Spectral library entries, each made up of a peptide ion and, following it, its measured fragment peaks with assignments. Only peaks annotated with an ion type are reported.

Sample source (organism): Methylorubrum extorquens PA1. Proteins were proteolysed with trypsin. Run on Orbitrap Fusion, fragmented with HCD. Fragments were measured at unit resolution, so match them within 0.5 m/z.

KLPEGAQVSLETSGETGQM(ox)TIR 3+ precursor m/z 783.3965
[576.82,1000] = b(11)++
[598.95,376] = y(11)++
[627.39,669] = b(12)++
[663.77,489] = y(12)++
[664.54,551] = y(5)
[721.48,998] = y(6)
[763.22,774] = y(14)++
[951.70,570] = y(8)
[1095.74,375] = y(10)
[1196.62,397] = y(11)
Confidence in the match: 0.98

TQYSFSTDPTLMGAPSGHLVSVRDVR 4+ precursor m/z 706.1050
[175.14,53] = y(1)
[230.07,513] = b(2)
[274.23,562] = y(2)
[393.37,173] = b(3)
[527.83,158] = y(15)+++
[631.73,292] = y(18)+++
[697.23,94] = y(13)++ or b(6)-NH3
[725.78,1000] = y(14)++
[791.23,786] = y(15)++
[847.56,177] = y(16)++
[930.67,143] = b(8)
[946.63,183] = y(18)++
[1098.04,102] = y(21)++
[1110.66,78] = b(10)-H2O
[1171.89,62] = y(22)++
Confidence in the match: 0.99